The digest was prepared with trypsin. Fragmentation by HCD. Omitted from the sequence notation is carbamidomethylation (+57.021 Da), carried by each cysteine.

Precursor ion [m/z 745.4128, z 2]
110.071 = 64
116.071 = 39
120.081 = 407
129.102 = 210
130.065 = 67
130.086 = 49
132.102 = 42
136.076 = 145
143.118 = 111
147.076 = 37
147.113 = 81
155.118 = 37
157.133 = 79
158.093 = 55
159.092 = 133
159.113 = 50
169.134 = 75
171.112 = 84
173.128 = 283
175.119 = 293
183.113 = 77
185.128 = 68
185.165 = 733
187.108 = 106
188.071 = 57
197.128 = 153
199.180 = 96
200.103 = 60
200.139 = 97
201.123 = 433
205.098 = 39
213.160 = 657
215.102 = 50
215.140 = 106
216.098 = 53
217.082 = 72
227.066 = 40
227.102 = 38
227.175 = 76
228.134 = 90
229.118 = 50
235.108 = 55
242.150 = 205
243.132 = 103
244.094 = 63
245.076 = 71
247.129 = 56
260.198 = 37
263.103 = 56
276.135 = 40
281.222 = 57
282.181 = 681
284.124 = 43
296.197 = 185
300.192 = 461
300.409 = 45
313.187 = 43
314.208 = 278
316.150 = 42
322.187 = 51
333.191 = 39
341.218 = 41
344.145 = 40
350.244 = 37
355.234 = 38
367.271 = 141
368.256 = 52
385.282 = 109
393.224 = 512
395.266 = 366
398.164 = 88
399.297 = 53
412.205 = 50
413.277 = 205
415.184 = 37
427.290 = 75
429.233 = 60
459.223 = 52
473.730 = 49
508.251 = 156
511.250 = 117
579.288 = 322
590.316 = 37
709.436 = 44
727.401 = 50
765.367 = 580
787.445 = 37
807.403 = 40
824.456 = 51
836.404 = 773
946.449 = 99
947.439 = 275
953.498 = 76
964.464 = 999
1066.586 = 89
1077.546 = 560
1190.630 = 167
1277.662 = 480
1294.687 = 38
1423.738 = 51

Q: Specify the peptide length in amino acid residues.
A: Peptide length = 13 residues.

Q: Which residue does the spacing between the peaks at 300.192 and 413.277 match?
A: Gap: 113.085 | Match: leucine or isoleucine (L/I) | Residue mass: 113.084

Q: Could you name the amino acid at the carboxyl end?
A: R, arginine.

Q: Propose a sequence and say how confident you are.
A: VLSLIQAWADAFR
Est. probability: 99%
Could also be: -

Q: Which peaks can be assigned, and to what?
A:
Imm-F: 120.081
y1-NH3: 158.093
Imm-W: 159.092
internal LS-CO: 173.128
y1: 175.119
internal LS-H2O: 183.113
a2: 185.165
internal LI-CO: 199.180
internal QA: 200.103
internal LS: 201.123
b2: 213.160
internal LI: 227.175
internal IQ: 242.150
b3-H2O: 282.181
internal LSL-H2O: 296.197
b3: 300.192
internal IQA: 313.187
internal LSL: 314.208
y2: 322.187
internal LIQ: 355.234
a4: 385.282
y3: 393.224
b4-H2O: 395.266
b4: 413.277
internal LSLI: 427.290
y8-H2O++: 473.730
y4: 508.251
y5: 579.288
y6: 765.367
y7: 836.404
y8-H2O: 946.449
y8-NH3: 947.439
y8: 964.464
y9: 1077.546
y10: 1190.630
y11: 1277.662

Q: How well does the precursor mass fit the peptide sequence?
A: The theoretical m/z is 745.4117, which gives an error of +1.4 ppm.